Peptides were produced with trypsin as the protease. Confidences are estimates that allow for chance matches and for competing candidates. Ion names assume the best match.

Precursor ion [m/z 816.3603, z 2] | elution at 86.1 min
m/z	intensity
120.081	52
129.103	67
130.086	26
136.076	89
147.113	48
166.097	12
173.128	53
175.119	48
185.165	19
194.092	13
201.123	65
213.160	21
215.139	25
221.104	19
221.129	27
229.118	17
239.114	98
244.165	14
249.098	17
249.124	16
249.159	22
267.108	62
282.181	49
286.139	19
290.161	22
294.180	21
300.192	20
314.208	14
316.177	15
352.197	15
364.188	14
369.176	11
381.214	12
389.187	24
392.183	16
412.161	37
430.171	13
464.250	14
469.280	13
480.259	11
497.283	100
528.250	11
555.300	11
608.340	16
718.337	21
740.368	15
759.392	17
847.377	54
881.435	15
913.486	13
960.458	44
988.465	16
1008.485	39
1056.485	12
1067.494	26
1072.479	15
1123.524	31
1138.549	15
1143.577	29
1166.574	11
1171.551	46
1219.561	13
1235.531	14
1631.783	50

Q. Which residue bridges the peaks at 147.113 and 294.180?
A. Observed difference: 147.067. Matching residue: phenylalanine (F). Residue mass: 147.068.

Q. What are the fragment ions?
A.
- y1, 147.113
- y2, 294.180
- y3, 381.214
- y4, 528.250
- b2, 267.108
- b3, 430.171
- y1-18, 129.103
- y1-17, 130.086
- y3-17, 364.188
- y4-64, 464.250
- y10-64, 1138.549
- b2-18, 249.098
- b3-18, 412.161
- a2, 239.114
- imm(F), 120.081
- imm(Y), 136.076

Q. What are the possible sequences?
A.
* HEYFNANLDM(ox)SFK (prob. 99%)

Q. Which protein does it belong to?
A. Voltage-dependent anion-selective channel,putative (G4M1U8), residues 117 to 129.

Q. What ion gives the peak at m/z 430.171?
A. It is b3 at m/z 430.171: the first 3 residues (HEY), charge 1+.

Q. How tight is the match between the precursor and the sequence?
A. Using the theoretical m/z of 816.3616, one obtains an error of -1.6 ppm.

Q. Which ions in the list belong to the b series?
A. b2 and b3.